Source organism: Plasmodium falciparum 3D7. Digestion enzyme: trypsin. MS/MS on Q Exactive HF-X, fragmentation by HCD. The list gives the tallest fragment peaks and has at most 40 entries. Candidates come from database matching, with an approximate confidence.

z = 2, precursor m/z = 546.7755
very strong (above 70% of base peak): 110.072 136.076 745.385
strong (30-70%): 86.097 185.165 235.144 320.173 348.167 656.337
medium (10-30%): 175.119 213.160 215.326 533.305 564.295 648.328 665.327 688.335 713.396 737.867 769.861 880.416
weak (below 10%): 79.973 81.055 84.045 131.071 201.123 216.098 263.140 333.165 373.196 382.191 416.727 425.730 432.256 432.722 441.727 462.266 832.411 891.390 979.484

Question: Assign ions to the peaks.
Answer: y7 at 745.385, H immonium at 110.072, b3 at 348.167, a3 at 320.173, L/I immonium at 86.097, y5 at 533.305, y1 at 175.119, y6 at 648.328, y8++ at 441.727, y7++ at 373.196, y8-H2O++ at 432.722, internal IS at 201.123, y4 at 432.256, a1 at 84.045

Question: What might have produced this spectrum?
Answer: (pyro)-QVHPDTGISR
Match confidence: very high, 99%

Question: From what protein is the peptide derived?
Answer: Histone H2B (PF3D7_1105100, Q8IIV1), residues 40 to 49.

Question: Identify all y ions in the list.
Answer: y1, y4, y5, y6, y7 and y8.

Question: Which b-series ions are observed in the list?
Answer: b3.

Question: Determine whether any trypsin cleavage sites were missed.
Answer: No, none.